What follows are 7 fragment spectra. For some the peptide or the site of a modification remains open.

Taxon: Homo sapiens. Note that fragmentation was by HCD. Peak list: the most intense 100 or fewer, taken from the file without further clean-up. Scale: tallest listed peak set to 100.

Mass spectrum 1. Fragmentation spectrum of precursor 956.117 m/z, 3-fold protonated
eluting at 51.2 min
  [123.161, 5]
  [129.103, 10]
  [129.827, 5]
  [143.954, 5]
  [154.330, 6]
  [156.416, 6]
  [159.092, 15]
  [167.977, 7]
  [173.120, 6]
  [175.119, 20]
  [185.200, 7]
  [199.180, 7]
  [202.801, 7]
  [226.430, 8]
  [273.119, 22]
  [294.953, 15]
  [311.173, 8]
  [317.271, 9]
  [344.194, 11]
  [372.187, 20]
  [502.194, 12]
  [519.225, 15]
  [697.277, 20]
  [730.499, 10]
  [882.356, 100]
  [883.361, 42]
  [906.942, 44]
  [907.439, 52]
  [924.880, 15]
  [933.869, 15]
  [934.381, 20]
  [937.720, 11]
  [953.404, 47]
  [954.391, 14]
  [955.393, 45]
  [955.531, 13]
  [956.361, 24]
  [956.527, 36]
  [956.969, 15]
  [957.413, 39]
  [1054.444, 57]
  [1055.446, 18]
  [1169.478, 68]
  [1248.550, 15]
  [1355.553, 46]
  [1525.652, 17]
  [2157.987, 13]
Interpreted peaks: y1 +R 175.119, y5 697.277, y7 +GQ 882.356, y8 +A 953.404, y9 +T 1054.444, y10 +D 1169.478, y11 +W 1355.553, y13 +GL 1525.652, b3 +SAN 273.119, b4 +V 372.187, b5 +M(+15.99) 519.225, b17++ 906.942, b5-NH3 502.194, a4 344.194, internal PVN 311.173, immonium W 159.092, y7 M+1 883.361, b17++ M+1 907.439, y9 M+1 1055.446
Sequences that fit:
1. SANVM(+15.99)VDGKPVNLGLWDTAGQEDYDR: 0.90
Monoisotopic mass: 2865.3239 Da
Observed mass: 2865.329 Da
Order not shown by the fragments: S1-N3, V6-L13, G14-L15, G20-Q21, E22-D25

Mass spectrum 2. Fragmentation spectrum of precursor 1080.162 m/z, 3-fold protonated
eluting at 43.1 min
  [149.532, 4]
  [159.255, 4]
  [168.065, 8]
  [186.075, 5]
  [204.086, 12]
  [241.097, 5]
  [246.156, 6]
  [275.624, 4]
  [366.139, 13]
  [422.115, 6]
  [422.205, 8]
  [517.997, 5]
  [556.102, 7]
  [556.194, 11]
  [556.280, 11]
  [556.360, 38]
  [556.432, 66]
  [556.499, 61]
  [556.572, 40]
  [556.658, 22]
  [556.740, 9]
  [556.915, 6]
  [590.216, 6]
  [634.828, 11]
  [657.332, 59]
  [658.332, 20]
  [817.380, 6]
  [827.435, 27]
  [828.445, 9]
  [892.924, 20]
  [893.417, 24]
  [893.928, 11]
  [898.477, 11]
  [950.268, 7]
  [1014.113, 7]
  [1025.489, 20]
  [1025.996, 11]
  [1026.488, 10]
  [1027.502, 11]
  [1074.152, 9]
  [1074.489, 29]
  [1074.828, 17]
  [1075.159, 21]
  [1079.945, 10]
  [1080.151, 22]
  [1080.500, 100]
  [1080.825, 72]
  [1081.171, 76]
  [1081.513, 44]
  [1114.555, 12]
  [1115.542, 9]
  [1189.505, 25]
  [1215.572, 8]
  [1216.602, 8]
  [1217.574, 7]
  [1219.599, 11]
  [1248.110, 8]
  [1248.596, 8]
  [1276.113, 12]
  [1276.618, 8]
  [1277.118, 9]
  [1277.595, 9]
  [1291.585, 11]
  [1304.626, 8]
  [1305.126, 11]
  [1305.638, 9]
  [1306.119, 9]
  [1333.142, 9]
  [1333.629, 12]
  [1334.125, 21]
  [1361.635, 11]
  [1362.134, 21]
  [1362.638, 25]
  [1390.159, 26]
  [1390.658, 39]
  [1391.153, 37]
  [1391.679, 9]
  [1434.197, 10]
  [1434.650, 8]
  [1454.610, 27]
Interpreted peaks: y2 +AR 246.156, y6 657.332, y8 +GL 827.435, y9 +A 898.477, y10 +E 1027.502, y11 +S 1114.555, y12 +T 1215.572, y17++ 892.924, y20++ +PPA 1025.489, y26++ 1276.113, y27++ +G 1304.626, y28++ +G 1333.142, y29++ +G 1361.635, y30++ +G 1390.159, b17 1189.505, b20 +PPA 1454.610, b31++ 1291.585, b4-H2O 241.097, parent-H2O+++ 1074.152, parent-NH3+++ 1074.489, y6 M+1 658.332, y8 M+1 828.445, y20++ M+1 1025.996, parent-NH3+++ M+1 1074.828, parent-NH3+++ M+2 1075.159, y26++ M+1 1276.618, y26++ M+2 1277.118, y27++ M+1 1305.126, y27++ M+2 1305.638, y29++ M+1 1362.134, y29++ M+2 1362.638, y30++ M+1 1390.658, y30++ M+2 1391.153
Sequences that fit:
1. GSGGGGSGGGGGGGSSRPPAPQENTTSEAGLPQGEAR: 0.90
Monoisotopic mass: 3237.4631 Da
Species: Homo sapiens
Observed mass: 3237.464 Da
Order not shown by the fragments: G1-S7, G12-R17, P18-A20, P21-T25, G30-L31, P32-E35, A36-R37

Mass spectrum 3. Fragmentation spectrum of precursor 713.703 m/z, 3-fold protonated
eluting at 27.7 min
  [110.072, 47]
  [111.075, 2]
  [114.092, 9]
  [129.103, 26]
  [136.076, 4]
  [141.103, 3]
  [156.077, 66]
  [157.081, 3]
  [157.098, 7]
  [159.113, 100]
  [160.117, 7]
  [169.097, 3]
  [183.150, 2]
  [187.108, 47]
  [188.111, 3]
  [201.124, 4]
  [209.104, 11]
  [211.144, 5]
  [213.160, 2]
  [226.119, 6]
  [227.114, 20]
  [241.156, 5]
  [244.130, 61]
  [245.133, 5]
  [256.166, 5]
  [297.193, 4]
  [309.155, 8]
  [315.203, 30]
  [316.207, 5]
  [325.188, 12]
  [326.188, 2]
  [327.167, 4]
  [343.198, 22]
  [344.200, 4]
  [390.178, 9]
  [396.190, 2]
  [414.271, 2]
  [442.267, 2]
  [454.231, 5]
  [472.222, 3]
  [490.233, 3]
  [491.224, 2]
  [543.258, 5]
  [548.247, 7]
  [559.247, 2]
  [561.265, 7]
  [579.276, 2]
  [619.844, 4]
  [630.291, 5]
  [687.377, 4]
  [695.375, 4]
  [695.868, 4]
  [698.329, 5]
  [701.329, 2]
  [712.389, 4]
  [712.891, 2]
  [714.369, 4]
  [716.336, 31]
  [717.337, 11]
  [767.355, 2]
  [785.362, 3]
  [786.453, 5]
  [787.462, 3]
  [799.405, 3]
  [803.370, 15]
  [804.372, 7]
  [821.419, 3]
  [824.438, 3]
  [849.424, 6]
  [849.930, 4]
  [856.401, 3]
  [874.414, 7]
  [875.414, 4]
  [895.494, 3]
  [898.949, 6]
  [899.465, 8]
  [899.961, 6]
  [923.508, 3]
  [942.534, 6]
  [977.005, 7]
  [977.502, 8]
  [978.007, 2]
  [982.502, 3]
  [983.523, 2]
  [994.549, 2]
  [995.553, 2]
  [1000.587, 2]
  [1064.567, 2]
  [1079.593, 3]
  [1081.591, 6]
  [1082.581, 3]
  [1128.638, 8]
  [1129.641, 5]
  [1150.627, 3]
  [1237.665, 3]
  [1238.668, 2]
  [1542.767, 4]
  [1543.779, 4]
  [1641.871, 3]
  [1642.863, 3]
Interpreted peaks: y1 +H 156.077, y2 +A 227.114, y3 +Y 390.178, y4 +T 491.224, y5 +G 548.247, y7 +PA 716.336, y8 +S 803.370, y9 +A 874.414, y16++ 849.424, y17++ +V 898.949, y19++ +GV 977.005, b2 +SV 187.108, b3 +G 244.130, b4 +V 343.198, b5 +V 442.267, b10 1000.587, b11 +Q 1128.638, y2-H2O 209.104, y7-H2O 698.329, y8-H2O 785.362, y9-H2O 856.401, y11-H2O++ 561.265, b2-H2O 169.097, b3-H2O 226.119, b4-H2O 325.188, b20-H2O++ 983.523, a2 159.113, a4 315.203, a5 414.271, internal VG-CO 129.103, internal VG 157.098, internal VT 201.124, internal VGV 256.166, internal ASPA 327.167, internal PAGTY 490.233, immonium H 110.072, immonium Y 136.076, immonium H M+1 111.075, y1 M+1 157.081, a2 M+1 160.117, b2 M+1 188.111, b3 M+1 245.133, a4 M+1 316.207, b4-H2O M+1 326.188, b4 M+1 344.200, y7 M+1 717.337, y8 M+1 804.372, y16++ M+1 849.930, y9 M+1 875.414, y19++ M+1 977.502, y19++ M+2 978.007, b11 M+1 1129.641
Sequences that fit:
1. SVGVVTTTRVQHASPAGTYAH: 0.99
Monoisotopic mass: 2138.0869 Da
Observed mass: 2138.087 Da
Order not shown by the fragments: S1-V2, T6-V10, P15-A16

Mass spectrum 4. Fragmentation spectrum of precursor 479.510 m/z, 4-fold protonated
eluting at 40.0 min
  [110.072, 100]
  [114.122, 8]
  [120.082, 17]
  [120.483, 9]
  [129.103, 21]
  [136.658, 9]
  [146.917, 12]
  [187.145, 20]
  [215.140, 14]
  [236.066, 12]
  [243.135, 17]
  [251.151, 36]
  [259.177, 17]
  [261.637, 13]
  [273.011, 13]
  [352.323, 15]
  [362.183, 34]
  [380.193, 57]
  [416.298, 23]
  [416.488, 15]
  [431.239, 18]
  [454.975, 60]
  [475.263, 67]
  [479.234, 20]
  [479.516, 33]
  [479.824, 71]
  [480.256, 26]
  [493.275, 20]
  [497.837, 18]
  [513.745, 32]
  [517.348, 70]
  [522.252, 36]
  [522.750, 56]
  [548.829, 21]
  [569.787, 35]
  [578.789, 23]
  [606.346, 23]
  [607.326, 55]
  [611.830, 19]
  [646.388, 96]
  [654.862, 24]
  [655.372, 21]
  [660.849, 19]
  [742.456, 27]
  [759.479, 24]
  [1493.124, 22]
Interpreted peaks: y11++ 654.862, b2 +HL 251.151, b3 +E 380.193, b4 +I 493.275, b5 +N 607.326, b9++ 522.252, b10++ +I 578.789, b3-H2O 362.183, b4-H2O 475.263, b9-NH3++ 513.745, b10-H2O++ 569.787, immonium H 110.072
Sequences that fit:
1. HLEINPDHSIIETLRQ: 0.90
Monoisotopic mass: 1913.9959 Da
Species: Homo sapiens
Observed mass: 1914.011 Da
Order not shown by the fragments: H1-L2, P6-S9, I11-Q16

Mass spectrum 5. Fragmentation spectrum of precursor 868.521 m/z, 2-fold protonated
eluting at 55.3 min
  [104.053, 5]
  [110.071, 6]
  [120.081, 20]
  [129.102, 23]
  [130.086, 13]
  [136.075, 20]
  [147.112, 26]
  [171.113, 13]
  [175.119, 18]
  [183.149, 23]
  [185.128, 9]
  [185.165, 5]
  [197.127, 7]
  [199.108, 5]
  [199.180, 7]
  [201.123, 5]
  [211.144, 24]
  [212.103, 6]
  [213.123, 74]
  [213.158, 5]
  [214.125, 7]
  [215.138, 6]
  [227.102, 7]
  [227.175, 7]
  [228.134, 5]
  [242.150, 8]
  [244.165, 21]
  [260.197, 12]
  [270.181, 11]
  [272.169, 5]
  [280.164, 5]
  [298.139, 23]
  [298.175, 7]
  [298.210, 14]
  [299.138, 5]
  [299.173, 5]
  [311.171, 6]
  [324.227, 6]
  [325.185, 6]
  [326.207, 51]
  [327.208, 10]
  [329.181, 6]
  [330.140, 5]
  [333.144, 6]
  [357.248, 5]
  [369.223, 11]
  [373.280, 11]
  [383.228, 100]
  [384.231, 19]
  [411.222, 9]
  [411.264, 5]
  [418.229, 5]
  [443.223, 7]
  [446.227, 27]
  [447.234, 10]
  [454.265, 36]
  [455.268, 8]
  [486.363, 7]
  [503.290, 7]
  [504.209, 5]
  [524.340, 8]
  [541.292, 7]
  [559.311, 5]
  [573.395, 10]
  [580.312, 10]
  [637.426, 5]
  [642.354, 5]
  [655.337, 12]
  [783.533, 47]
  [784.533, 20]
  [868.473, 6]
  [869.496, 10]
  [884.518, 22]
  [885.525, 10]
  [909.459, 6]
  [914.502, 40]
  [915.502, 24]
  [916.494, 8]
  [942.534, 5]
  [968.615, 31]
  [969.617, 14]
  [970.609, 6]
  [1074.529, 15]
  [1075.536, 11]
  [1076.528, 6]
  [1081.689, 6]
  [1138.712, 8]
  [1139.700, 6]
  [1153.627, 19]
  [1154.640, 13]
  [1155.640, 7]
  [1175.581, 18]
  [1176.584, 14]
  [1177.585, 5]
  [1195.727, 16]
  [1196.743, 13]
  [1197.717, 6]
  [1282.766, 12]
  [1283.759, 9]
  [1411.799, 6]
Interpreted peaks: y1 +K 147.112, y2 +L 260.197, y3 +L 373.280, y4 +L 486.363, y5 +S 573.395, y7 +PL 783.533, y9 +GQ 968.615, y10 +I 1081.689, y11 +G 1138.712, y12 +G 1195.727, y13 +S 1282.766, b2 +(+42.01)-AV 213.123, b3 +L 326.207, b4 +G 383.228, b5 +A 454.265, b6 +S 541.292, b8 +GG 655.337, y1-H2O 129.102, y1-NH3 130.086, b7-H2O 580.312, a2 185.128, a3 298.210, internal LG 171.113, internal PL-CO 183.149, internal VL-CO 185.165, internal LL-CO 199.180, internal LS 201.123, internal PL 211.144, internal VL 213.158, internal LL 227.175, internal GGI 228.134, internal LGA 242.150, internal VLG 270.181, internal PLS-H2O 280.164, internal PLS 298.175, internal IGQ 299.173, internal LGAS 329.181, internal PLSLL 524.340, internal PLSLLL 637.426, b2 M+1 214.125, b3 M+1 327.208, b4 M+1 384.231, b5 M+1 455.268, y7 M+1 784.533, y9 M+1 969.617, y13 M+1 1283.759
Sequences that fit:
1. (+42.01)-AVLGASGGIGQPLSLLLK: 0.99
Monoisotopic mass: 1735.0244 Da
Species: Homo sapiens
Observed mass: 1735.027 Da
Order not shown by the fragments: A1-V2, G10-Q11, P12-L13

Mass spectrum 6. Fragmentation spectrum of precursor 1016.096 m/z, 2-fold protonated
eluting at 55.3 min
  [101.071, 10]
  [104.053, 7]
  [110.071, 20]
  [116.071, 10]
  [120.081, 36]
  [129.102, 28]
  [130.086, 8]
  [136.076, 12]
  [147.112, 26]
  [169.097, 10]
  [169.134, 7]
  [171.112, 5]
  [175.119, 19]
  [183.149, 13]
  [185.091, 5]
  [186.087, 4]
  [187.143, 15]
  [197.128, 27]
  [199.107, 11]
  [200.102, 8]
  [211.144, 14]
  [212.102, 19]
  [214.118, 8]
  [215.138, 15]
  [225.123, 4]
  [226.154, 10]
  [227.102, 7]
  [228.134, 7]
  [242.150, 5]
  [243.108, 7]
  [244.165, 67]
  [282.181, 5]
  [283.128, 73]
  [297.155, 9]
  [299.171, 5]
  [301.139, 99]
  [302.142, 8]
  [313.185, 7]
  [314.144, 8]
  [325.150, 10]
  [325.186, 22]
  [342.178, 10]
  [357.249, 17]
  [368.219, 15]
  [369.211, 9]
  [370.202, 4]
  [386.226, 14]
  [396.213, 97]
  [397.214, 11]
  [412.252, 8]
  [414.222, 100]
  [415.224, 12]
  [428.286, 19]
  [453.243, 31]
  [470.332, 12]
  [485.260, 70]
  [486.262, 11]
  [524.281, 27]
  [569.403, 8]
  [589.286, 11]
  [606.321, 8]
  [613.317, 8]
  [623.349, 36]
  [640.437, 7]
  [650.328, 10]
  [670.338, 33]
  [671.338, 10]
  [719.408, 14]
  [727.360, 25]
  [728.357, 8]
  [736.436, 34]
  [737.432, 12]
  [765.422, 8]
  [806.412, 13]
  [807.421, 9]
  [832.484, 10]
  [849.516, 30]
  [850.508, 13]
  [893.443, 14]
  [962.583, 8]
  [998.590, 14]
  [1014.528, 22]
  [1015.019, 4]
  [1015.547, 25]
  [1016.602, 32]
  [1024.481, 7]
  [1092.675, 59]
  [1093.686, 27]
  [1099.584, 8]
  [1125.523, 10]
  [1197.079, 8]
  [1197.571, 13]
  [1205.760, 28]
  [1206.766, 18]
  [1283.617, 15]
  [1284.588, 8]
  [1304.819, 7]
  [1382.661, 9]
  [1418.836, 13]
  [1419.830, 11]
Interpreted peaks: y1 +K 147.112, y2 +P 244.165, y3 +L 357.249, y4 +L 470.332, y5 +V 569.403, y6 +A 640.437, y10 1092.675, y11 +L 1205.760, y12 +V 1304.819, b2 +(+43.01)-GV 200.102, y1-H2O 129.102, y1-NH3 130.086, y2-H2O 226.154, immonium Q 101.071, y10 M+1 1093.686, y11 M+1 1206.766
Sequences that fit:
1. (+43.01)-GVTIAQGGVLPNIQAVLLPK: 0.90
Monoisotopic mass: 2030.1888 Da
Observed mass: 2030.177 Da
Order not shown by the fragments: G1-V2, T3-G8, P11-Q14

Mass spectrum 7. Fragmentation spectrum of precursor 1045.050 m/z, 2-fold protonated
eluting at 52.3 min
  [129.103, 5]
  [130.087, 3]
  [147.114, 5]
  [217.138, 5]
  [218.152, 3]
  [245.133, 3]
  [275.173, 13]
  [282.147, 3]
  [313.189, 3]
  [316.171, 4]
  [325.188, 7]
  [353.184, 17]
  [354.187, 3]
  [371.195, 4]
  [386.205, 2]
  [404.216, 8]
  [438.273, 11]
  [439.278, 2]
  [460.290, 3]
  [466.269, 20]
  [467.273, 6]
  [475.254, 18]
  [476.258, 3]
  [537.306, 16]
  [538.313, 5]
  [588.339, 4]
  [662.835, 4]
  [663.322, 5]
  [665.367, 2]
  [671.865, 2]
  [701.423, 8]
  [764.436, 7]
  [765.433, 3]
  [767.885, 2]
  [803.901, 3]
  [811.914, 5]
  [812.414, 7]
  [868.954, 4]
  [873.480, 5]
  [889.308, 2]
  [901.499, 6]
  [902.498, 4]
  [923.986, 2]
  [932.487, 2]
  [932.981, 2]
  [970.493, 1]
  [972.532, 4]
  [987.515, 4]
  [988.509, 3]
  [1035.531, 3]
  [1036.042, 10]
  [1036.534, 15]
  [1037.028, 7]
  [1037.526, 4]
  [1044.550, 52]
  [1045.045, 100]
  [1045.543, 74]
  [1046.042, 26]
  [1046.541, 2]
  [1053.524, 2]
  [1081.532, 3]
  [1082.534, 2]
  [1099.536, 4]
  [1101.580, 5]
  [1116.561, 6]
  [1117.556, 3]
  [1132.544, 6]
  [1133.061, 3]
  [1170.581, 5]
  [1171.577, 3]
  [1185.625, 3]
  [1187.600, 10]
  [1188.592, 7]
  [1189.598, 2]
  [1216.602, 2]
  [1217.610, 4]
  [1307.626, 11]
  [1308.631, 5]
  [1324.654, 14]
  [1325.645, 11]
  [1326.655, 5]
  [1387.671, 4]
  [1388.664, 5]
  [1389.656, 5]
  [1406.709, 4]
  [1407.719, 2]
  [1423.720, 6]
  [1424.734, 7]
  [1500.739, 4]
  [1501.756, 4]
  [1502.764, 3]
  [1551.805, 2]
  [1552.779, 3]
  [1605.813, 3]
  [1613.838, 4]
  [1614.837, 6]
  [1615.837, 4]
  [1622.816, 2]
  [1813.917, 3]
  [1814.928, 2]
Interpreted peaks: parent-H2O++ 1036.042, parent-NH3++ 1036.534, parent++ 1045.045, parent-NH3++ M+1 1037.028, parent-NH3++ M+2 1037.526, parent++ M+1 1045.543, parent++ M+2 1046.042, parent++ M+3 1046.541
Sequences that fit:
1. (+42.01)-GLGAVILVHAENGDLIAQEQ: 0.60
Observed mass: 2088.085 Da